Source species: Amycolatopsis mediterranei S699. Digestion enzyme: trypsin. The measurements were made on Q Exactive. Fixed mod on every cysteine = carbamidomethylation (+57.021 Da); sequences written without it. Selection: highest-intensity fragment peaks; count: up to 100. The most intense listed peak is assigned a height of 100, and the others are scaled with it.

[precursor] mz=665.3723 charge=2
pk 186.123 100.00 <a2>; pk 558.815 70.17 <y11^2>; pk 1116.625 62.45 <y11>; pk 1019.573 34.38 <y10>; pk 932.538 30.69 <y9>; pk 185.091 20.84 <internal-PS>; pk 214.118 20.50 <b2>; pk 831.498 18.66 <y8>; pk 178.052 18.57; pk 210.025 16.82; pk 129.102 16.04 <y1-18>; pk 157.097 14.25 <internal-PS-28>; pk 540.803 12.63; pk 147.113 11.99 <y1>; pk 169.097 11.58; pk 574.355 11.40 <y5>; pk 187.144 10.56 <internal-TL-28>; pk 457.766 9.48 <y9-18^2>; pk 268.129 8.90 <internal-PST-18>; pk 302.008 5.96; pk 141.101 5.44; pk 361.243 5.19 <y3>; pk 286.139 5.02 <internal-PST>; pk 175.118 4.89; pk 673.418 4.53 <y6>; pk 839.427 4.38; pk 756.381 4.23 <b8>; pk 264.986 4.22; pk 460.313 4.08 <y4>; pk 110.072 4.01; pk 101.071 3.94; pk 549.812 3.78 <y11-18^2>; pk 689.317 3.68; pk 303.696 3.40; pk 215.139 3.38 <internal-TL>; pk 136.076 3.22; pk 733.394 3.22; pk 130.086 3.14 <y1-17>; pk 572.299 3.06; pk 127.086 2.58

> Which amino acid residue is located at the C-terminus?
Lysine, K.

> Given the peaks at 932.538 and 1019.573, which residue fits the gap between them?
The gap amounts to 87.035; the matching residue is serine (S) at residue mass 87.032.

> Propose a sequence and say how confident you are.
NVPSTGTVNVTLK - 0.99

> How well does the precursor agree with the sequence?
theoretical_mz=665.3723; error=+0.1 ppm.

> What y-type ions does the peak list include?
y1, y3, y4, y5, y6, y8, y9, y10 and y11.

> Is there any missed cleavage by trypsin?
No.